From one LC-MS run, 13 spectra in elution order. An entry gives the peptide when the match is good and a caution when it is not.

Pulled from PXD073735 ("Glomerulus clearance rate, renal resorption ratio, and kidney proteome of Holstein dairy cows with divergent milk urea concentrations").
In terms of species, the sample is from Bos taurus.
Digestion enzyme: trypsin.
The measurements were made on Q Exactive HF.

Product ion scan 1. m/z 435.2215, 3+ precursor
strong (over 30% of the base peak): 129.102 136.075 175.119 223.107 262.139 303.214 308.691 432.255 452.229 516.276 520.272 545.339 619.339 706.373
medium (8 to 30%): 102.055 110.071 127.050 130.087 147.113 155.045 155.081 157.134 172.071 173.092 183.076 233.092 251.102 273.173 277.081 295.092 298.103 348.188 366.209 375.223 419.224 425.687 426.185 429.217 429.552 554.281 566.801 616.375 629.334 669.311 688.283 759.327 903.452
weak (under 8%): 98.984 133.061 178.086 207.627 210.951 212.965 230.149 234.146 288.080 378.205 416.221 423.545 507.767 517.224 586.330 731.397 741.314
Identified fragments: 175.119: y1; 173.092: b2; 416.221: b5; 155.081: b2-H2O; 429.217: precursor-NH3^3; 102.055: E immonium; 429.552: precursor-NH3^3 iso1
Leading candidate: TAGSVAREGGGGAGR isolated at M+1 (long shot); or ATDLDQEVKER (long shot)

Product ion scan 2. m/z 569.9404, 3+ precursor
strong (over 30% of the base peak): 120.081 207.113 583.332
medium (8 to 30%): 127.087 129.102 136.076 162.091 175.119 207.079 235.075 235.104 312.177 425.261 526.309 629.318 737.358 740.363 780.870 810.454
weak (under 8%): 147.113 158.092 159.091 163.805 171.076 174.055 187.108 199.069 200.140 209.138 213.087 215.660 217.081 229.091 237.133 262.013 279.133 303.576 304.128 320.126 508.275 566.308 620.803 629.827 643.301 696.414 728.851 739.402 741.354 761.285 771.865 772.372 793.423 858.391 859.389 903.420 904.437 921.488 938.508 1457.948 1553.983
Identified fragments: 175.119: y1; 312.177: y2; 425.261: y3; 526.309: y4; 583.332: y5; 696.414: y6; 810.454: y7; 938.508: y8; 629.318: y10^2; 737.358: y12^2; 780.870: y13^2; 235.104: b2; 158.092: y1-NH3; 566.308: y5-NH3; 793.423: y7-NH3; 921.488: y8-NH3; 620.803: y10-NH3^2; 728.851: y12-NH3^2; 771.865: y13-H2O^2; 304.128: b3-H2O; 207.113: a2; 199.069: SE-H2O internal; 217.081: SE internal; 320.126: TW[+31.9898] internal; 120.081: F immonium; 159.091: W immonium; 772.372: y13-H2O^2 iso1
Leading candidate: FSSETW[+31.9898]QNLGTLHR (very likely)

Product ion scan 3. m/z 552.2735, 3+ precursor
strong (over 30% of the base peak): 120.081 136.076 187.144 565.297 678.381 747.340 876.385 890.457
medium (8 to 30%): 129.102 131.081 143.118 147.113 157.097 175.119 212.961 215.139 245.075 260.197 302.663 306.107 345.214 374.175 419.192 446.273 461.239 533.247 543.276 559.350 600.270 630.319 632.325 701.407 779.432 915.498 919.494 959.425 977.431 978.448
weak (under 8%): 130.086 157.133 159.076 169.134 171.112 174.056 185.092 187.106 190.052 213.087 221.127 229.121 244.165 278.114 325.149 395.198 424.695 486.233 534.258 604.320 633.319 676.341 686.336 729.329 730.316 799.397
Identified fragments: 147.113: y1; 260.197: y2; 565.297: y4; 678.381: y5; 779.432: y6; 533.247: b4; 747.340: b6; 374.175: b6^2; 876.385: b7; 977.431: b8; 129.102: y1-H2O; 130.086: y1-NH3; 461.239: y3-NH3; 890.457: y7-H2O; 729.329: b6-H2O; 730.316: b6-NH3; 959.425: b8-H2O; 187.144: TI-CO internal; 215.139: TI internal; 245.075: DE internal; 278.114: SW[+31.9898]-CO internal; 306.107: SW[+31.9898] internal; 419.192: ISW[+31.9898] internal; 486.233: RDVD internal; 120.081: F immonium
Leading candidate: FNRDVDETISW[+31.9898]IK (very likely)

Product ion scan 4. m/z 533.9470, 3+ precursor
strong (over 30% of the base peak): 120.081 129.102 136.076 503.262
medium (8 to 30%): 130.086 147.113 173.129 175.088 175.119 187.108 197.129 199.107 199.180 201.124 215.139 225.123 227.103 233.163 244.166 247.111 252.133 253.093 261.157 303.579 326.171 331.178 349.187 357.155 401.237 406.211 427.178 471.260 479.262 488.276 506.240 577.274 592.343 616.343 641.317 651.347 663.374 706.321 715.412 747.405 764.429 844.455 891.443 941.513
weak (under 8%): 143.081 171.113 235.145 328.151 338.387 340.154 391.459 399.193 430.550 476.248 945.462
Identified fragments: 147.113: y1; 349.187: y2; 406.211: y3; 503.262: y4; 252.133: y4^2; 616.343: y5; 715.412: y6; 844.455: y7; 941.513: y8; 471.260: y8^2; 129.102: y1-H2O; 130.086: y1-NH3; 331.178: y2-H2O; 225.123: b2-H2O; 340.154: b3-H2O; 427.178: b4-H2O; 641.317: b6-H2O; 215.139: a2; 326.171: PEV internal; 328.151: TPE internal; 357.155: PGW[+15.9949] internal
Leading candidate: ELDSITPEVLPGW[+15.9949]K (very likely)

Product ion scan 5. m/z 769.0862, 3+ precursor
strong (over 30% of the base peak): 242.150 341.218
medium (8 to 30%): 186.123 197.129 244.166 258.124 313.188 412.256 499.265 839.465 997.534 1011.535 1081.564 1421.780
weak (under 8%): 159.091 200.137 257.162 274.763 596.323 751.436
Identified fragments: 244.166: y2; 341.218: y3; 412.256: y4; 1011.535: y9; 1421.780: y13; 242.150: b3; 313.188: b4; 499.265: b5; 186.123: GK internal; 257.162: AGK internal; 258.124: AW internal; 159.091: W immonium
Leading candidate: AAVAWEAGKPLSIE[+14.0157]EVEVAPPK (long shot); or AAVAWEAGKPLSIEE[+14.0157]VEVAPPK (long shot); or AAVAWEAGKPLSIEEVE[+14.0157]VAPPK (long shot)

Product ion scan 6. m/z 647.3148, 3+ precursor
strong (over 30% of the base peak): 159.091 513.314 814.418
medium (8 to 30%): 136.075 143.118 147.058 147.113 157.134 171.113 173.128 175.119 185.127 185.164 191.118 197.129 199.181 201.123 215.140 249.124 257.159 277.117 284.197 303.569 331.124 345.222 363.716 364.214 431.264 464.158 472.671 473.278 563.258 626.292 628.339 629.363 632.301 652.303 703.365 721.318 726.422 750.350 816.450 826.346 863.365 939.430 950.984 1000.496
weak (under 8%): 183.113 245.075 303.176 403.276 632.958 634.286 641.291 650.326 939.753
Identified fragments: 175.119: y1; 303.176: y2; 513.314: y4; 257.159: y4^2; 628.339: y5; 814.418: y6; 1000.496: y7; 652.303: b7; 826.346: b8; 939.430: b9; 563.258: b10^2; 634.286: b7-H2O; 159.091: W immonium
Leading candidate: GHEGSIAC[+71.0371]LWWDPIQR isolated at M+1 (near certain)

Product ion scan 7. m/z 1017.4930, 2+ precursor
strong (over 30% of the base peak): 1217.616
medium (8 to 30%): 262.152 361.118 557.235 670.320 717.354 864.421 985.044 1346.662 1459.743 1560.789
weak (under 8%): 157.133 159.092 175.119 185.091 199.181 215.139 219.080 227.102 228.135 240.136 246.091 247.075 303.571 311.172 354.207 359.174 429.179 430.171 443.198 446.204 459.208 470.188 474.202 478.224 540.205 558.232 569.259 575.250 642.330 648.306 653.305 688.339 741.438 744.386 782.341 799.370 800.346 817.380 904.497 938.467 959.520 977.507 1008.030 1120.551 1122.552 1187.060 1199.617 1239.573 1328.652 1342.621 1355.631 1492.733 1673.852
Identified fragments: 175.119: y1; 262.152: y2; 478.224: y4; 717.354: y7; 864.421: y8; 977.507: y9; 1217.616: y11; 1346.662: y12; 1459.743: y13; 1560.789: y14; 247.075: b2; 361.118: b3; 474.202: b4; 575.250: b5; 688.339: b6; 817.380: b7; 1199.617: y11-H2O; 1328.652: y12-H2O; 557.235: b5-H2O; 670.320: b6-H2O; 799.370: b7-H2O; 800.346: b7-NH3; 219.080: a2; 446.204: a4; 215.139: LT internal; 227.102: EP internal; 228.135: NL internal; 240.136: PAA internal; 246.091: MN internal; 359.174: MNL internal
Leading candidate: DMNLTLEPE[+14.0157]IFPAATDSR (very likely)

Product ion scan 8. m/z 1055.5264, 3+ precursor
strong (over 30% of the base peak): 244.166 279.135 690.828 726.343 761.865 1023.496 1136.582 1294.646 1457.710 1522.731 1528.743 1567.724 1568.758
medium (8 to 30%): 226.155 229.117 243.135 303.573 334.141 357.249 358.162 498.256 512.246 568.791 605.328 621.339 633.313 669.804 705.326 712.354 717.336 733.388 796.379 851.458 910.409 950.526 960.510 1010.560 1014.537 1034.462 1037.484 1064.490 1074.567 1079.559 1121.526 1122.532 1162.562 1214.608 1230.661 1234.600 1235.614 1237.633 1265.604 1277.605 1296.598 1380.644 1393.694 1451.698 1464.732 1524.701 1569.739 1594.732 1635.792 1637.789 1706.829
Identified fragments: 244.166: y2; 357.249: y3; 605.328: y5; 733.388: y6; 960.510: y8; 1074.567: y9; 1237.633: y10; 1294.646: y11; 1457.710: y12; 1528.743: y13; 621.339: b6; 910.409: b8; 1023.496: b9; 512.246: b9^2; 1136.582: b10; 568.791: b10^2; 1265.604: b11; 633.313: b11^2; 1380.644: b12; 690.828: b12^2; 1451.698: b13; 726.343: b13^2; 1522.731: b14; 761.865: b14^2; 1635.792: b15; 1706.829: b16; 226.155: y2-H2O; 1010.560: y9-CH4SO; 1277.605: y11-NH3; 717.336: b13-H2O^2; 229.117: DI internal; 243.135: IE internal; 358.162: IED internal
Leading candidate: ADIIHAC[+71.0371]DIIEDAAIAYGYNNIQM[+15.9949]TLPK isolated at M+1 (near certain)

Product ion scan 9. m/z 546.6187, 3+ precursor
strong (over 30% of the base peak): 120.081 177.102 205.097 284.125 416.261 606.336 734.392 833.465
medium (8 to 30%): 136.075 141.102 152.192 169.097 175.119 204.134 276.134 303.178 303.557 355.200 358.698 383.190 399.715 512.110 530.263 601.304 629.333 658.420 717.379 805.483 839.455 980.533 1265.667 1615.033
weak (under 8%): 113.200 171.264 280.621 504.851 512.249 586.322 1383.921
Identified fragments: 175.119: y1; 303.178: y2; 416.261: y3; 606.336: y4; 734.392: y5; 833.465: y6; 980.533: y7; 1265.667: y10; 717.379: y12^2; 205.097: b2; 276.134: b3; 177.102: a2; 141.102: AP-CO internal; 169.097: AP internal; 284.125: PAD internal; 383.190: PADV internal; 530.263: PADVF internal; 629.333: PADVFV internal; 120.081: F immonium
Leading candidate: GFAPADVFVQW[+3.9949]LQR (very likely)

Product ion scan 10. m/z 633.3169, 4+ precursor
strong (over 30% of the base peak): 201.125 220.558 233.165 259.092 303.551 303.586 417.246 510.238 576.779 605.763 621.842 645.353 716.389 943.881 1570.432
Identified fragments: 417.246: y3; 645.353: y5; 716.389: y6; 259.092: b2
Leading candidate: EEIFGPVM[+15.9949]SILSFDTEAEVLER isolated at M+3 (toss-up)

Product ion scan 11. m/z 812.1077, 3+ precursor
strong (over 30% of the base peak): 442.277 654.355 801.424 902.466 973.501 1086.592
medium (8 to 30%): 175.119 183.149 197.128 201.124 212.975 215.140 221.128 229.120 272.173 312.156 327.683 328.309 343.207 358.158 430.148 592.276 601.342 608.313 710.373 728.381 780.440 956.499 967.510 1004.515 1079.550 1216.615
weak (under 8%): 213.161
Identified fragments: 175.119: y1; 272.173: y2; 343.207: y3; 442.277: y4; 654.355: y6; 327.683: y6^2; 801.424: y7; 902.466: y8; 973.501: y9; 1086.592: y10; 728.381: b6; 1004.515: b8; 956.499: y9-NH3; 710.373: b6-H2O; 1216.615: b10-NH3; 608.313: b10-H2O^2; 197.128: TL-H2O internal; 201.124: DL-CO internal; 215.140: TL internal; 229.120: DL internal; 312.156: PDV internal; 358.158: DLE internal
Leading candidate: EKDLEIYLQTLLATFPDVAPR isolated at M+2 (very likely)

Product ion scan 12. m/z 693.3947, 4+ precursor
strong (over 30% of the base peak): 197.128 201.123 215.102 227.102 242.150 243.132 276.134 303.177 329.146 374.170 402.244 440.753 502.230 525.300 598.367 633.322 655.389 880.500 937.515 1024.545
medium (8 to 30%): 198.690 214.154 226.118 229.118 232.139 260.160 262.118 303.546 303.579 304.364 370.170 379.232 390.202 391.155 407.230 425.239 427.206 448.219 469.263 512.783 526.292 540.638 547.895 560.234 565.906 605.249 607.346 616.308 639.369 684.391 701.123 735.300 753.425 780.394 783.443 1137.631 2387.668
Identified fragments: 232.139: y2; 303.177: y3; 402.244: y4; 598.367: y6; 655.389: y7; 783.443: y8; 880.500: y9; 440.753: y9^2; 937.515: y10; 469.263: y10^2; 1024.545: y11; 512.783: y11^2; 1137.631: y12; 229.118: b2; 425.239: b4; 753.425: b7; 407.230: b4-H2O; 607.346: b6-H2O; 201.123: a2; 197.128: VP internal; 214.154: LQ-CO internal; 226.118: QP internal; 242.150: LQ internal; 370.170: SGPQ internal; 525.300: PVSLQ internal; 639.369: PVLDTL internal
Leading candidate: EVPVSLQPVLDTLLQLSGPQGPVVAGR isolated at M+1 (near certain)

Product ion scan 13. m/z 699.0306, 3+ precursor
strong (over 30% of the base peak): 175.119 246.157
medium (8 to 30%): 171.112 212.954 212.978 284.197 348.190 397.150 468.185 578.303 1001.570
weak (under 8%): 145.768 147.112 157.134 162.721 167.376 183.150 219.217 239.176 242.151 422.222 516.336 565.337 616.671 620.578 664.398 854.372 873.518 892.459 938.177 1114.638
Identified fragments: 175.119: y1; 246.157: y2; 397.150: y3; 468.185: y4; 854.372: y8; 171.112: b2; 284.197: b3; 578.303: b5; 242.151: AVA internal; 348.190: AIY internal; 565.337: PVSPLA internal
Leading candidate: VAIYMPVSPLAVAAMLAC[+47.9847]AR (toss-up)